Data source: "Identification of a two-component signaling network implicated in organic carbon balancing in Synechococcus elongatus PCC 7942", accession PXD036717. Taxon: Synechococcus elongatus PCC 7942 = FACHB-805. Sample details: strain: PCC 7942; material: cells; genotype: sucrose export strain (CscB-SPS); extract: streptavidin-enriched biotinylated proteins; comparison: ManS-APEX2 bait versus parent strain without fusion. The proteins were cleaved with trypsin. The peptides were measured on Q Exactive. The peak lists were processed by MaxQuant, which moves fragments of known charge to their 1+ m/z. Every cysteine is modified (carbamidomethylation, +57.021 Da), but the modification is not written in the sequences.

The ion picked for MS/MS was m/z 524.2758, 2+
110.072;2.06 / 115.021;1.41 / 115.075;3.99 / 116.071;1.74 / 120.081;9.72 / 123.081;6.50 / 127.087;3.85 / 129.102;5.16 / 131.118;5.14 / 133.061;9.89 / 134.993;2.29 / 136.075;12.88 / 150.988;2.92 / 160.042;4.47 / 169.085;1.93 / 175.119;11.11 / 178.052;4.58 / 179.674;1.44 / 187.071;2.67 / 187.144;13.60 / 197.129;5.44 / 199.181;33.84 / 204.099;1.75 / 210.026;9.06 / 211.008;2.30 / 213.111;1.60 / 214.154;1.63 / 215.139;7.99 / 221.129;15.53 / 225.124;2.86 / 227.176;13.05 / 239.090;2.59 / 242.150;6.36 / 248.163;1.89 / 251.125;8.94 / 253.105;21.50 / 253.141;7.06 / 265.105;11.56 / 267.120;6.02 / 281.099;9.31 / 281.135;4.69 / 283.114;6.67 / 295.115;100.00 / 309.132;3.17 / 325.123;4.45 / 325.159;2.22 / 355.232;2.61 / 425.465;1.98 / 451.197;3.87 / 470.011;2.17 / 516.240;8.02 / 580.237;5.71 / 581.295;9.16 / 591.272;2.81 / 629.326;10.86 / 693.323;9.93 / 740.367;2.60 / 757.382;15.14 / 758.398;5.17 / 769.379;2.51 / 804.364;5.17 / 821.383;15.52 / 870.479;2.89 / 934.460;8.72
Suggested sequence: ILQLEM[Oxidation]ER (prob. 90%)
Mods: oxidation on M6
Elemental formula: C44H78N12O15S
Theoretical neutral mass: 1046.5430 Da
Backbone bonds with an ion: 6 of 7
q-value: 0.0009
Measured neutral mass: 1046.537 Da
Order not shown by the fragments: M6-E7
Matched peaks:
110.072;2.06 "n/a" / 115.021;1.41 "n/a" / 115.075;3.99 "n/a" / 116.071;1.74 "n/a" / 120.081;9.72 "n/a" / 123.081;6.50 "n/a" / 127.087;3.85 "n/a" / 129.102;5.16 "n/a" / 131.118;5.14 "n/a" / 133.061;9.89 "n/a" / 134.993;2.29 "n/a" / 136.075;12.88 "n/a" / 150.988;2.92 "n/a" / 160.042;4.47 "n/a" / 169.085;1.93 "n/a" / 175.119;11.11 "y1" / 178.052;4.58 "n/a" / 179.674;1.44 "n/a" / 187.071;2.67 "n/a" / 187.144;13.60 "n/a" / 197.129;5.44 "n/a" / 199.181;33.84 "a2" / 204.099;1.75 "n/a" / 210.026;9.06 "n/a" / 211.008;2.30 "n/a" / 213.111;1.60 "n/a" / 214.154;1.63 "n/a" / 215.139;7.99 "n/a" / 221.129;15.53 "n/a" / 225.124;2.86 "n/a" / 227.176;13.05 "b2" / 239.090;2.59 "n/a" / 242.150;6.36 "n/a" / 248.163;1.89 "n/a" / 251.125;8.94 "n/a" / 253.105;21.50 "n/a" / 253.141;7.06 "n/a" / 265.105;11.56 "n/a" / 267.120;6.02 "n/a" / 281.099;9.31 "n/a" / 281.135;4.69 "n/a" / 283.114;6.67 "n/a" / 295.115;100.00 "n/a" / 309.132;3.17 "n/a" / 325.123;4.45 "n/a" / 325.159;2.22 "n/a" / 355.232;2.61 "b3" / 425.465;1.98 "n/a" / 451.197;3.87 "y3" / 470.011;2.17 "n/a" / 516.240;8.02 "y4-CH4SO" / 580.237;5.71 "y4" / 581.295;9.16 "n/a" / 591.272;2.81 "n/a" / 629.326;10.86 "y5-CH4SO" / 693.323;9.93 "y5" / 740.367;2.60 "n/a" / 757.382;15.14 "y6-CH4SO" / 758.398;5.17 "n/a" / 769.379;2.51 "n/a" / 804.364;5.17 "y6-NH3" / 821.383;15.52 "y6" / 870.479;2.89 "n/a" / 934.460;8.72 "y7"